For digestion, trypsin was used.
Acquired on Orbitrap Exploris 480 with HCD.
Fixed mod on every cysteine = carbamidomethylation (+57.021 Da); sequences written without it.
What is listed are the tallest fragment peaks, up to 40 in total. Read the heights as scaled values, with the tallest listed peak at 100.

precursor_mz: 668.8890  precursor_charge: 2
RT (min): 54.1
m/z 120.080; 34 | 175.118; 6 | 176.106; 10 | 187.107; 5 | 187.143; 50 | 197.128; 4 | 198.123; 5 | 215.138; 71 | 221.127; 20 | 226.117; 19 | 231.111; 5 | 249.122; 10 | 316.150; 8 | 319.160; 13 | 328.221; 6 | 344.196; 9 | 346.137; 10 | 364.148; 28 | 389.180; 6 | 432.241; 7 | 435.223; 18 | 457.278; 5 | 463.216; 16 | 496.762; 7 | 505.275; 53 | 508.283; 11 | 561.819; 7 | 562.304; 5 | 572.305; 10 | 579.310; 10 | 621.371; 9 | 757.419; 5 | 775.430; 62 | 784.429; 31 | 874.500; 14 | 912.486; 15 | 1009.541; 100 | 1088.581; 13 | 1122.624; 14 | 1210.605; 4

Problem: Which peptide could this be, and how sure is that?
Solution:
1) TLLPQYLGLYR (90%)

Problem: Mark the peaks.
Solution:
175.118 y1
187.143 a2
197.128 b2-H2O
198.123 internal-PQ-CO
215.138 b2
226.117 internal-PQ
328.221 b3
389.180 internal-PQY
496.762 y8-NH3++
505.275 y8++
508.283 y4
561.819 y9++
621.371 y5
784.429 y6
912.486 y7
1009.541 y8
1122.624 y9

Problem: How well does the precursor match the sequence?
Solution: Calc. m/z 668.8848, error +6.3 ppm.

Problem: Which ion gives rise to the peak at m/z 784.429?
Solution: The peak at m/z 784.429 comes from y6, that is, the last 6 residues (YLGLYR), charge 1+.

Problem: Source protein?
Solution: 1-phosphatidylinositol-5-phosphate 4-kinase (ppk-2, Q9BL73), residues 170 to 180.